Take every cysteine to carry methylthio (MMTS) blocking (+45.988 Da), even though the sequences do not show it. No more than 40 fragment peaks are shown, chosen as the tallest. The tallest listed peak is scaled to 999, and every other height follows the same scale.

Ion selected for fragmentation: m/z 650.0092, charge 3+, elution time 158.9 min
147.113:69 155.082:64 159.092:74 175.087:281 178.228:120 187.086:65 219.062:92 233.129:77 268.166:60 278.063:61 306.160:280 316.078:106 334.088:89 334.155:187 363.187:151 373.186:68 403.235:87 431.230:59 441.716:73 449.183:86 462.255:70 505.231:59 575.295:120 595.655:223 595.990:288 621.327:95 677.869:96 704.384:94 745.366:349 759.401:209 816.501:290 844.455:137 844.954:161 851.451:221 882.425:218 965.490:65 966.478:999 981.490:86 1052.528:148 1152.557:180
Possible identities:
1. YPGIYLFLVHPNEMVR	probable, 90%
Formula: C93H138N22O22S; Monoisotopic mass: 1947.0077 Da; Error: -1.0 ppm; Explained intensity: 37%; Observed mass: 1947.006 Da; Order not shown by the fragments: G3-I4, F7-L8, P11-R16
Peak identities:
* 233.129 = a2
* 268.166 = internal-PGI
* 373.186 = y6^2
* 403.235 = a4
* 431.230 = b4
* 441.716 = y7^2
* 595.655 = y15^3
* 595.990 = y15^3 isotope
* 621.327 = y10^2
* 677.869 = y11^2
* 745.366 = y6
* 759.401 = y12^2
* 844.455 = y14^2
* 844.954 = y14^2 isotope
* 882.425 = y7
* 981.490 = y8
Looks chimeric with: FWDFELVTDK, 2+, precursor 650.32. Ions: y1 147.113, b2 334.155, y3 363.187, b3 449.183, y4 462.255, y6 704.384, y7 851.451, y8 966.478, y9 1152.557

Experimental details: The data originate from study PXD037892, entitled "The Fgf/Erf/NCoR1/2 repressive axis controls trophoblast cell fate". Material from Mus musculus was analysed. Sample details: strain: TSGFP trophoblast stem cell line; material: trophoblast stem cells; genotype: Tbl1x-3xFlag overexpression; treatment: PD0325901; dose: 3 µM; extract: anti-FLAG co-immunoprecipitation of nuclear extract, on-bead digest; method: Orbitrap Fusion Lumos. Proteins were digested with trypsin. The peptide ions were fragmented by HCD.